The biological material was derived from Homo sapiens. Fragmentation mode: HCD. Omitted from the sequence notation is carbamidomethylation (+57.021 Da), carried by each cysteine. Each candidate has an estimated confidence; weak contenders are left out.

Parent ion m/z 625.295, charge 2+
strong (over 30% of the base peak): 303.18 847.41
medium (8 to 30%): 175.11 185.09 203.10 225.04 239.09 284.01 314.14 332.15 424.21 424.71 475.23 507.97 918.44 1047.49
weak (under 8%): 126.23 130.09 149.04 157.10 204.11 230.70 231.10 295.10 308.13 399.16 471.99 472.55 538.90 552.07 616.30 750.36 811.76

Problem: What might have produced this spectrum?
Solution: TTEAPFQGDQR (very high)

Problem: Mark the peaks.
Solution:
ion	m/z
y2	303.18
y4	475.23
y6	750.36
y7	847.41
y7^2	424.21
y8	918.44
y9	1047.49
b2	203.10
b3	332.15
b2-H2O	185.09
b3-H2O	314.14
a2	175.11
int. TE	231.10
y7^2 M+1	424.71

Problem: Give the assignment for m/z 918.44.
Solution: m/z 918.44 is labelled y8, which refers to the last 8 residues (APFQGDQR), charge 1+.